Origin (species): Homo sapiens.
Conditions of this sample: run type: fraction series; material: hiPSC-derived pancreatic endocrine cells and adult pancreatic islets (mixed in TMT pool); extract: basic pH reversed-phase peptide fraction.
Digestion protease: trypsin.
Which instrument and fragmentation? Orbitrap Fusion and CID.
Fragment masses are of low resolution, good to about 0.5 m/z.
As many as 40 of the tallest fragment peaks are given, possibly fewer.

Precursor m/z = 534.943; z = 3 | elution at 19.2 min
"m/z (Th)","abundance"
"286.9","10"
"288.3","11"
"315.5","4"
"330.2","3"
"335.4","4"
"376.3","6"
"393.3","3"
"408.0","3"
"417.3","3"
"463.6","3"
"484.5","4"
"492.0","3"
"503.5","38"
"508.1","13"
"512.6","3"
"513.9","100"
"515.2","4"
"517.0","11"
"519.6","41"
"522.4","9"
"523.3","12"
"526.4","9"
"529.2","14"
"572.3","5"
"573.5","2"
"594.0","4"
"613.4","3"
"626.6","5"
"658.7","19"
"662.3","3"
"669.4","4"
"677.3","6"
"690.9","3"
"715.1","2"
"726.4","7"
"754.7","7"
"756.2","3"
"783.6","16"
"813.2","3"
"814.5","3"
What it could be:
* [TMT6plex]-QATM[Oxidation]LGSHDELR (confidence 99%)
PTMs: a TMT 6/10/11-plex tag on the N-terminus and oxidation on M4
Formula: C63[13C]4H112N19[15N]O23S
Explained intensity: 16%
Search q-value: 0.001
Neutral mass: 1601.807 Da
Residues whose order the peaks leave open: Q1-M4, L5-S7, H8-D9, L11-R12
Annotated peaks: {"b10²⁺": 658.7, "p-H2O³⁺": 529.2, "y2": 288.3, "b4": 677.3, "b9²⁺": 594.0, "y5": 669.4, "a1": 330.2, "y3": 417.3}